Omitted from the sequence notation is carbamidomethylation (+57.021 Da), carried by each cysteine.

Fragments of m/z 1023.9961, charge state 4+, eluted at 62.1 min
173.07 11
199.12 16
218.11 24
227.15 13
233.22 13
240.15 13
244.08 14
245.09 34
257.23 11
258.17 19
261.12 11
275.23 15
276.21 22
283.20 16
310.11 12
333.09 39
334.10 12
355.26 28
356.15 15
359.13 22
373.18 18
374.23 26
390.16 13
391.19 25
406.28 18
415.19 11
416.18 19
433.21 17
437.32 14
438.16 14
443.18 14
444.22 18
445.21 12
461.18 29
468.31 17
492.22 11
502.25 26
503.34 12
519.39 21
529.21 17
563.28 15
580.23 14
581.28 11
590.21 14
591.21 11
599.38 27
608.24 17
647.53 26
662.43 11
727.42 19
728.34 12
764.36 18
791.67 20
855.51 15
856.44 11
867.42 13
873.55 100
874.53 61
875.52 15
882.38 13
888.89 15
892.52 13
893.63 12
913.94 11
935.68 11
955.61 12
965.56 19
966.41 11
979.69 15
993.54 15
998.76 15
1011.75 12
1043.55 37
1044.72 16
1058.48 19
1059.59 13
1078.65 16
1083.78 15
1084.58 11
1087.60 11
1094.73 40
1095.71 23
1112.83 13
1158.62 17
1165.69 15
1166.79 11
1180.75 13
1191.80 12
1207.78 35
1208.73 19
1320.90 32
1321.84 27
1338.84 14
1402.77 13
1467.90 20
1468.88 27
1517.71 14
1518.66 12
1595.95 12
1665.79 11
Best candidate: CGDGAFLLTTTPRPVIVEPM(ox)EQFDDEDGLPEKLMQK [good, 90%]
Chemical formula: C178H282N44O60S3; Precursor error: +0.6 ppm; Explained intensity: 33%; Bond coverage: 15 of 35; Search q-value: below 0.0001; Organism: Mus musculus; Residues the ladder does not order: C1-G2, L7-E18, P19-F23, D25-E26, G28-L29, P30-E31, Q35-K36
Fragment matches: b2 (218.11); y2-18 (257.23); y2-17 (258.17); y2 (275.23); b3 (333.09); b4 (390.16); y3 (406.28); a5 (433.21); y7^2 (437.32); b5-18 (443.18); b5 (461.18); y4 (519.39); b6-18 (590.21); b6 (608.24); y5 (647.53); y7-18 (855.51); y7 (873.55); y7 isotope (874.53); b18-18^2 (955.61); y9 (1043.55); y9 isotope (1044.72); y18^2 (1083.78); y10 (1158.62); y12 (1402.77); y13 (1517.71); y13 isotope (1518.66)

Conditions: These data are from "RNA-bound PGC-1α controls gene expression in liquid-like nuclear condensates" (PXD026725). Taxonomy: Mus musculus. Peptides were generated by digestion with trypsin. Fragments were measured at unit resolution, so match them within 0.5 m/z.